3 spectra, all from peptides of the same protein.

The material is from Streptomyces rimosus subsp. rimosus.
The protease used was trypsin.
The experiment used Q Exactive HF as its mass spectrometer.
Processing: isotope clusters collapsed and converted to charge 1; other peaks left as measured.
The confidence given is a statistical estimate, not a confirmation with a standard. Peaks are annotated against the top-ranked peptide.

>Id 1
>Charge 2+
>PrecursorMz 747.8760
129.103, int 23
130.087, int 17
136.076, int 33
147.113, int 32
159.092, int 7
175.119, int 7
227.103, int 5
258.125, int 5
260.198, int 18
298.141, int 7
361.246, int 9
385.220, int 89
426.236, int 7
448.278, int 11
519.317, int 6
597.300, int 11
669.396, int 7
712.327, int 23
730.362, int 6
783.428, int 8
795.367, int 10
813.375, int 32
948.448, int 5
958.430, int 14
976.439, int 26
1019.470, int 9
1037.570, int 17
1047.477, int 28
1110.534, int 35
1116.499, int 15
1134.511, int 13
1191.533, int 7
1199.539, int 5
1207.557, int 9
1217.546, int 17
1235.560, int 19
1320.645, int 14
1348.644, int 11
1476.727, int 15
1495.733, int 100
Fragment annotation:
- y1 +K, 147.113
- y2 +L, 260.198
- y3 +T, 361.246
- y4 +S, 448.278
- y5 +A, 519.317
- y7 +TY, 783.428
- y10 +PDD, 1110.534
- b3 +RLD, 385.220
- b5 +PD, 597.300
- b6 +D, 712.327
- b7 +T, 813.375
- b8 +Y, 976.439
- b9 +A, 1047.477
- b10 +S, 1134.511
- b11 +T, 1235.560
- b12 +L, 1348.644
- y1-H2O, 129.103
- y1-NH3, 130.087
- y11-H2O, 1207.557
- y12-H2O, 1320.645
- b7-H2O, 795.367
- b8-H2O, 958.430
- b10-H2O, 1116.499
- b11-H2O, 1217.546
- a8, 948.448
- Y immonium, 136.076
Candidates: {"RLDPDDTYASTLK": 0.99}

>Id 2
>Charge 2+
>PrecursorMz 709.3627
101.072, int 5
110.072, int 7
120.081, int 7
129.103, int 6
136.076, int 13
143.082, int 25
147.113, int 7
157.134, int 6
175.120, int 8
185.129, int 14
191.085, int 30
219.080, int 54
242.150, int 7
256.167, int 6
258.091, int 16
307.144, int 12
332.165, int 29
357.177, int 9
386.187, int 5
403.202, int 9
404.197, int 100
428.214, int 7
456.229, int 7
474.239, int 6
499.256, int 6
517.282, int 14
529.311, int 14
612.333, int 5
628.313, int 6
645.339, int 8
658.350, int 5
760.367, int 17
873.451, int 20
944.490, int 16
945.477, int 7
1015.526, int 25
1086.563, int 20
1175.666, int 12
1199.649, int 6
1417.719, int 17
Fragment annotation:
- y1 +K, 147.113
- y2 +C[Carbamidomethyl], 307.144
- y3 +P, 404.197
- y4 +L, 517.282
- y5 +Q, 645.339
- y6 +D, 760.367
- y7 +L, 873.451
- y8 +A, 944.490
- y9 +A, 1015.526
- y10 +A, 1086.563
- y11 +L, 1199.649
- b2 +SM, 219.080
- b3 +L, 332.165
- b4 +A, 403.202
- b5 +A, 474.239
- y1-H2O, 129.103
- y3-H2O, 386.187
- y5-NH3, 628.313
- b5-H2O, 456.229
- a2, 191.085
- parent, 1417.719
- int AA, 143.082
- int LA-CO, 157.134
- int LA, 185.129
- int QL, 242.150
- int LAA, 256.167
- int PC[Carbamidomethyl], 258.091
- int LDQ, 357.177
- int ALDQ, 428.214
- Q immonium, 101.072
Candidates: {"SMLAAALDQLPC[Carbamidomethyl]K": 0.99}

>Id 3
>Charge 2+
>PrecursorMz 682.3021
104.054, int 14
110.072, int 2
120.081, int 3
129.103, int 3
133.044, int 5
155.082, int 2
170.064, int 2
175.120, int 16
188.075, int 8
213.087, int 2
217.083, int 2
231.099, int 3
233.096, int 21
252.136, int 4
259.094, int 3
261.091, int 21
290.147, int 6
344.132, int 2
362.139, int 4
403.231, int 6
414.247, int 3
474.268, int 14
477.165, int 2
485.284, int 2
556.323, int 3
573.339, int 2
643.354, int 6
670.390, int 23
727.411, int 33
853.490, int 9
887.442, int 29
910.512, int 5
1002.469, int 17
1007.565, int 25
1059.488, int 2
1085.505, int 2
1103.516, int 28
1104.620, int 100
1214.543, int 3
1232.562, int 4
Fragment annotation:
- y1 +R, 175.120
- y2 +D, 290.147
- y3 +L, 403.231
- y4 +A, 474.268
- y5 +V, 573.339
- y6 +P, 670.390
- y7 +G, 727.411
- y8 +C[Carbamidomethyl], 887.442
- y9 +D, 1002.469
- y10 +T, 1103.516
- y11 +E, 1232.562
- b2 +ME, 261.091
- b3 +T, 362.139
- b4 +D, 477.165
- y10-H2O, 1085.505
- y11-H2O, 1214.543
- b3-H2O, 344.132
- a2, 233.096
- int GP, 155.082
- int ET-H2O, 213.087
- int TD, 217.083
- int ET, 231.099
- M immonium, 104.054
- C(cam) immonium, 133.044
Candidates: {"METDC[Carbamidomethyl]GPVALDR": 0.99}

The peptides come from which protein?
Glucose-6-phosphate dehydrogenase subunit (SRIMR7_31465, A0ABY3Z8Q1).

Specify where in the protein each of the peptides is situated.
SMLAAALDQLPCK (185-197), METDCGPVALDR (242-253), RLDPDDTYASTLK (288-300).

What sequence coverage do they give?
Coverage: 38 of 372 residues, 10%.